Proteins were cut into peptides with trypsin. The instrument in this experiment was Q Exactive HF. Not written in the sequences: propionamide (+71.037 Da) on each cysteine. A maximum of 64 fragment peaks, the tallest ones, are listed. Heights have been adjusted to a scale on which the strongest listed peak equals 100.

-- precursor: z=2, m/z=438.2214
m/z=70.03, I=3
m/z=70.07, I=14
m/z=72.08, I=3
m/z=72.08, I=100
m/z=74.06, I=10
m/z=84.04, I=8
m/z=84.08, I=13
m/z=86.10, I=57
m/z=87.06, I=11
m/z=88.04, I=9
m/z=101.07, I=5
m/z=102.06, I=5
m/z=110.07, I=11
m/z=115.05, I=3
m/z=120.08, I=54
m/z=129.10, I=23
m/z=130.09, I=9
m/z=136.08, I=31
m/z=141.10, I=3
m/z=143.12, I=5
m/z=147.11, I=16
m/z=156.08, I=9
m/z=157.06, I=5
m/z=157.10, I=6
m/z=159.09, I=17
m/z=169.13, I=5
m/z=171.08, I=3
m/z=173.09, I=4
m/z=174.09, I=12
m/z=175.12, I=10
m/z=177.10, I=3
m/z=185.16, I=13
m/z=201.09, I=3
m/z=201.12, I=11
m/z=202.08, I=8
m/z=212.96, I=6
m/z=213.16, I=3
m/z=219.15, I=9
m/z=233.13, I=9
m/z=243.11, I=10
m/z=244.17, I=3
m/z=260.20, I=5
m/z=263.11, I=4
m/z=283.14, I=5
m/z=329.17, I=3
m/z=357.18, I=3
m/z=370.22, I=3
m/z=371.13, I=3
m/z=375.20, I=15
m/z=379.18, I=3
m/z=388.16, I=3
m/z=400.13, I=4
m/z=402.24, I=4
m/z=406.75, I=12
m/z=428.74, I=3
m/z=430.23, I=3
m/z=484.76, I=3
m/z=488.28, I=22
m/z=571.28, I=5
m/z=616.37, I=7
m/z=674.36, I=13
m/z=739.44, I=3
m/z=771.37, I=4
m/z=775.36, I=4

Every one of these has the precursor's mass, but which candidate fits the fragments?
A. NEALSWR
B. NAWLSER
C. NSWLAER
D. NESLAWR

It is C, NSWLAER. The b and y ions that match come to 1 for A, 1 for B, 6 for C and 1 for D.

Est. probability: 0.98
Labelled peaks: {"84.04": "immonium E-18", "86.10": "immonium L/I", "87.06": "a1", "102.06": "immonium E", "159.09": "immonium W", "174.09": "a2", "175.12": "y1", "202.08": "b2", "329.17": "y5-17(2+)", "371.13": "b3-17", "375.20": "y3", "388.16": "b3", "488.28": "y4", "674.36": "y5"}